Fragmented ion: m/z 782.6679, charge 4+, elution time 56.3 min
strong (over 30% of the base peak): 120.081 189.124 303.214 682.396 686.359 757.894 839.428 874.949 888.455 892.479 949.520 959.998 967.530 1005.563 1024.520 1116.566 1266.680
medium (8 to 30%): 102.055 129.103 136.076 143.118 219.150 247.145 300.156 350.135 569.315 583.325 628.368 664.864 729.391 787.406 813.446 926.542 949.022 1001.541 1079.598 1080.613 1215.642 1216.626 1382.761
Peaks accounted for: y16++ at 874.949, y14++ at 757.894, y15++ at 839.428, b10-H2O+ at 949.520, y8+ at 888.455, y18++ at 959.998, y6+ at 686.359, b10+ at 967.530, y10+ at 1116.566, b7+ at 682.396, y19++ at 1024.520, b13+ at 1266.680, y2+ at 303.214, imm Y at 136.076, y11+ at 1215.642, b6+ at 583.325, y9+ at 1001.541, y7+ at 787.406, y12++ at 664.864, b11+ at 1080.613, int(GIE) at 300.156, imm E at 102.055, y13++ at 729.391, int(YGE) at 350.135
ID: IAGPLMVIDGIEGIAYGEIVDITTPNGDKR
Chance of being right: 0.99
Also possible: none found
Modifications: none
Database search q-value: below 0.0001
Measured neutral mass: 3126.642 Da

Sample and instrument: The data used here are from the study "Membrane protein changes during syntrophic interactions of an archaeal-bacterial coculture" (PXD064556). Organisms in this study: Nitratidesulfovibrio vulgaris str. Hildenborough and Methanococcus maripaludis S2. Sample conditions: treatment: monoculture; material: whole cells; medium: CCMA medium, anaerobic, 37 °C; time: stationary phase. Proteins were digested with trypsin. Mass spectrometer Orbitrap Exploris 480, fragmentation HCD.